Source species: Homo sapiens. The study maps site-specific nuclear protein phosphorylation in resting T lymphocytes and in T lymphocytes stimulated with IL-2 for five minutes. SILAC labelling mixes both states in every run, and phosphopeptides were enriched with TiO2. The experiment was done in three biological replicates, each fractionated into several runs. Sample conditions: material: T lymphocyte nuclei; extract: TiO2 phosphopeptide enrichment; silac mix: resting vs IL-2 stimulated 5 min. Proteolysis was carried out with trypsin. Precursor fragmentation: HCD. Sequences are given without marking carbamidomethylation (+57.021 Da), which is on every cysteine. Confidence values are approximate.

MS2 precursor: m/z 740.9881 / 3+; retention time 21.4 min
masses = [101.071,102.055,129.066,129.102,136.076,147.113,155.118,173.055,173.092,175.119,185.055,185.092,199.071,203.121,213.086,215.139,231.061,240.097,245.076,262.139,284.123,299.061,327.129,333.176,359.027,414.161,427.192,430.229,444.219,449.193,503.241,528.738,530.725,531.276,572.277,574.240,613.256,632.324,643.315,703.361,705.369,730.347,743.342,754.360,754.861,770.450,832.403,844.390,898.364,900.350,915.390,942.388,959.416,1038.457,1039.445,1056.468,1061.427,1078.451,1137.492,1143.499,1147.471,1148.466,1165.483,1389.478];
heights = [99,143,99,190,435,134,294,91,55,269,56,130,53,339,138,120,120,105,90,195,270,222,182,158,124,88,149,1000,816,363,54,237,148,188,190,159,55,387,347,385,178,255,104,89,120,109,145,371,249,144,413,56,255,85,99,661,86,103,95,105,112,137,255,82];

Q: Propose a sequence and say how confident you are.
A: QQSRQDGDYSPDNSAQPGDR (0.99)

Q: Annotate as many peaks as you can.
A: y4 at 444.219, y10 at 1056.468, imm Y at 136.076, b8 at 915.390, y8 at 844.390, b8-18(2+) at 449.193, y6 at 643.315, y1 at 175.119, b10 at 1165.483, y9 at 959.416, y7 at 730.347, b8-17 at 898.364, y10(2+) at 528.738, y5 at 572.277, b3-17 at 327.129, b10-18(2+) at 574.240, y4-17 at 427.192, b9-18(2+) at 530.725, internal PD at 213.086, b10-17 at 1148.466, internal SP at 185.092, b10-18 at 1147.471, y11 at 1143.499, b2-17 at 240.097, b6 at 743.342, b9 at 1078.451, a1 at 101.071, y10-17 at 1039.445, a10 at 1137.492, internal DG at 173.055, internal SPDN at 414.161, b9-17 at 1061.427, y10-18 at 1038.457, y9-17 at 942.388, internal PDNSAQ at 613.256

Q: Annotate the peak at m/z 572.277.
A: At m/z 572.277: y5, corresponding to the last 5 residues (QPGDR), charge 1+.